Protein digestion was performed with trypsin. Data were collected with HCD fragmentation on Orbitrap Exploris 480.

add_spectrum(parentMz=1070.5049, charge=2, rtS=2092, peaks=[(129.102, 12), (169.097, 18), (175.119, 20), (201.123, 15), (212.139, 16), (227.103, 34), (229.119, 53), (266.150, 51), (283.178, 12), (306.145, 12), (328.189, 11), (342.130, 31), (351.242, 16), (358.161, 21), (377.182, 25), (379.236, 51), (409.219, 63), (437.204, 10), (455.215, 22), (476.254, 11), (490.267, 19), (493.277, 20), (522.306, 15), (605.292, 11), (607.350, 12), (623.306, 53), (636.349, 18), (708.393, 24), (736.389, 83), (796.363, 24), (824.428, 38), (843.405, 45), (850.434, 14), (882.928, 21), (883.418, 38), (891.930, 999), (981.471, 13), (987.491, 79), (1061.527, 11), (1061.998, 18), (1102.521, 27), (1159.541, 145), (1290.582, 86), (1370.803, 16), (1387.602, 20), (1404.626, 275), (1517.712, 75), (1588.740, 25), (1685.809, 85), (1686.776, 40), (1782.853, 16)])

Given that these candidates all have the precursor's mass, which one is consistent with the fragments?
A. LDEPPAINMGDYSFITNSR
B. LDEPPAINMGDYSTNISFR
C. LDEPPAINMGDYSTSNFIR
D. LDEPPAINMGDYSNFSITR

The answer is B. Matched b and y ions by option: 20 for A, 23 for B, 21 for C and 20 for D.

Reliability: very strong, 99%
Peaks accounted for:
- y16^2+, 891.93
- y12, 1404.63
- y10, 1159.54
- y11, 1290.58
- y15, 1685.81
- b7, 736.39
- y8, 987.49
- y13, 1517.71
- y3, 409.22
- b6, 623.31
- b2, 229.12
- int. PPA, 266.15
- int. PPAI, 379.24
- y15^2+, 843.41
- y16-NH3^2+, 883.42
- y7, 824.43
- int. EP, 227.10
- int. DEP, 342.13
- y9, 1102.52
- y14, 1588.74
- a7, 708.39
- b4, 455.22
- b3, 358.16
- y16-H2O^2+, 882.93
- y1, 175.12
- y12-NH3, 1387.60
- int. PPAIN, 493.28
- int. PA, 169.10
- precursor-NH3^2+, 1062.00
- y5, 636.35
- y16, 1782.85
- y4, 522.31
- a2, 201.12
- b8, 850.43
- b9, 981.47
- b6-H2O, 605.29
- b4-H2O, 437.20